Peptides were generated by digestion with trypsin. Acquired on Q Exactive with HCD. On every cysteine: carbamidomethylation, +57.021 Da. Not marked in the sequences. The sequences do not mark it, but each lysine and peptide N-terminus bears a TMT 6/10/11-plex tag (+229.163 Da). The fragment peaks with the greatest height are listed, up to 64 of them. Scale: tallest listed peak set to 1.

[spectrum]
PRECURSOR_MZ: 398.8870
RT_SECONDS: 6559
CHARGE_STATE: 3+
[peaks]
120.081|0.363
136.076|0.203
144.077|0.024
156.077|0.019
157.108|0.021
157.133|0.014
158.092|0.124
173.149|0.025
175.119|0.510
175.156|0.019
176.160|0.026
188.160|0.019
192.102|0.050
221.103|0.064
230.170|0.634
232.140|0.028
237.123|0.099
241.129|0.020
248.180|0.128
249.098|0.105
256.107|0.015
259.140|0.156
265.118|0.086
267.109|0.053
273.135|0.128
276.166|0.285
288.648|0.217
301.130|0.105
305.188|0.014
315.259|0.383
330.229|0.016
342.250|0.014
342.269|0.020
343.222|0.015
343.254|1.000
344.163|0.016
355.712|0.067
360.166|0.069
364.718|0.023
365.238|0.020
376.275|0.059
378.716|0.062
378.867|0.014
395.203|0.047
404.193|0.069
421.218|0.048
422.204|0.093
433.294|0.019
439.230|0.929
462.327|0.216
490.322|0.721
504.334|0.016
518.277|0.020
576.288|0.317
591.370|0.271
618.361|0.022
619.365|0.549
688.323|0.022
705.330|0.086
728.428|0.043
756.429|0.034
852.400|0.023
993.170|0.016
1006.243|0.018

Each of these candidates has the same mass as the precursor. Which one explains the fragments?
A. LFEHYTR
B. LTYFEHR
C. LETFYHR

Option A: LFEHYTR. Matched b and y ions stand at 12 for A, 3 for B and 3 for C.

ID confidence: 0.99
Annotation:
175.119 → y1 +R
276.166 → y2 +T
439.230 → y3 +Y
576.288 → y4 +H
288.648 → y4++
705.330 → y5 +E
852.400 → y6 +F
343.254 → b1 +L
490.322 → b2 +F
619.365 → b3 +E
756.429 → b4 +H
378.716 → b4++
157.108 → y1-H2O
158.092 → y1-NH3
259.140 → y2-NH3
421.218 → y3-H2O
422.204 → y3-NH3
344.163 → y5-H2O++
315.259 → a1
462.327 → a2
591.370 → a3
728.428 → a4
237.123 → internal YT-CO
249.098 → internal EH-H2O
265.118 → internal YT
267.109 → internal EH
273.135 → internal HY-CO
301.130 → internal HY
120.081 → immonium F
136.076 → immonium Y
230.170 → tag ion